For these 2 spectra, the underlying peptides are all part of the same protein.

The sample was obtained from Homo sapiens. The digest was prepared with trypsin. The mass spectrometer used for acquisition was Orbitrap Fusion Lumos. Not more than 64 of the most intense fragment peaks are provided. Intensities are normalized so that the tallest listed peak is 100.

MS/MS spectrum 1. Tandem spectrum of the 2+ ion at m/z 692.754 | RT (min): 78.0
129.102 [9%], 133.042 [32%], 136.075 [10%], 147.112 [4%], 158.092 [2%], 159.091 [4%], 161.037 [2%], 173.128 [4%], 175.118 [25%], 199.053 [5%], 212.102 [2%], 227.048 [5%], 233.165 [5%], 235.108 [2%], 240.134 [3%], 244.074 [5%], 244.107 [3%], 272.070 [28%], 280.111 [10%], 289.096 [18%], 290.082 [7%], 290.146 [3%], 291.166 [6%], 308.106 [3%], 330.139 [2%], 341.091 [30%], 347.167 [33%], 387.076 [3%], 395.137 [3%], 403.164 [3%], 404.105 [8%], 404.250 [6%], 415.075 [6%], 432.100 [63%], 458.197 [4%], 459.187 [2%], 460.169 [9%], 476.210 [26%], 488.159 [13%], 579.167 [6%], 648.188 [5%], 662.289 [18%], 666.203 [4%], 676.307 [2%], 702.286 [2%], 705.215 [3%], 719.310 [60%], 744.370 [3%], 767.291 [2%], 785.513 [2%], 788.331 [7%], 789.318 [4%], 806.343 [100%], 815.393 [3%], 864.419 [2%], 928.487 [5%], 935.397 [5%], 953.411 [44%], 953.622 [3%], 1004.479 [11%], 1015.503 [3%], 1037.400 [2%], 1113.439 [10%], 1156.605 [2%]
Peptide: C(cam)Q(-nh3)C(cam)FSGWEGDR
ID confidence: 90%
Matched peaks: [(175.118, "y_1"), (290.146, "y_2"), (347.167, "y_3"), (476.210, "y_4"), (662.289, "y_5"), (719.310, "y_6"), (806.343, "y_7"), (953.411, "y_8"), (1113.439, "y_9"), (272.070, "b_2"), (432.100, "b_3"), (579.167, "b_4"), (666.203, "b_5"), (158.092, "y_1-17"), (330.139, "y_3-17"), (458.197, "y_4-18"), (459.187, "y_4-17"), (702.286, "y_6-17"), (788.331, "y_7-18"), (789.318, "y_7-17"), (935.397, "y_8-18"), (415.075, "b_3-17"), (648.188, "b_5-18"), (705.215, "b_6-18"), (133.042, "a_1"), (244.074, "a_2"), (404.105, "a_3"), (235.108, "int. FS"), (244.107, "int. GW"), (280.111, "int. C(cam)F-28"), (308.106, "int. C(cam)F"), (395.137, "int. C(cam)FS"), (159.091, "W immonium")]

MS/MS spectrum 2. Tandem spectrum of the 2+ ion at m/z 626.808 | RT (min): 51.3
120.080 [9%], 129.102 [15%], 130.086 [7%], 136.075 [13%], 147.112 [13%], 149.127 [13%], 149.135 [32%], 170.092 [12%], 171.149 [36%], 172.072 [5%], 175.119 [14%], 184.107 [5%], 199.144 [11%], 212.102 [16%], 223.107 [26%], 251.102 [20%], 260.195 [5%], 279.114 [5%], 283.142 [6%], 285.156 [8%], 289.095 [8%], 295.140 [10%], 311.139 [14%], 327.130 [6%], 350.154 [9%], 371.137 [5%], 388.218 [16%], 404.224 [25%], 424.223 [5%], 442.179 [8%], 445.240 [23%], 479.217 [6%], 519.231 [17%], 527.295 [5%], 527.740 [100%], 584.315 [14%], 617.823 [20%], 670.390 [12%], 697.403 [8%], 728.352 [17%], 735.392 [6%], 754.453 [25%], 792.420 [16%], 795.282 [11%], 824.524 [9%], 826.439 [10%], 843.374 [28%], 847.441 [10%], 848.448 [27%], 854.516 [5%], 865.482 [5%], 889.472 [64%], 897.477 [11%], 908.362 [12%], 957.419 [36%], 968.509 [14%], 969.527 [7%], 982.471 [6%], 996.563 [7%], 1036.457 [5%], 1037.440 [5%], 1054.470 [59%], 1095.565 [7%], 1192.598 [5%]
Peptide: VVPNDGNC(cam)HLK
ID confidence: 99%
Matched peaks: [(147.112, "y_1"), (260.195, "y_2"), (728.352, "y_6"), (843.374, "y_7"), (957.419, "y_8"), (479.217, "y_8^2+"), (1054.470, "y_9"), (527.740, "y_9^2+"), (199.144, "b_2"), (129.102, "y_1-18"), (130.086, "y_1-17"), (1036.457, "y_9-18"), (1037.440, "y_9-17"), (519.231, "y_9-17^2+"), (171.149, "a_2"), (327.130, "int. PND")]

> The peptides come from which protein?
Integrin beta-8 (ITGB8, P26012).

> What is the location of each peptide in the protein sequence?
VVPNDGNCHLK (300-310), CQCFSGWEGDR (572-582).

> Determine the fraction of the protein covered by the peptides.
In residues: 22 of 769, or 3%.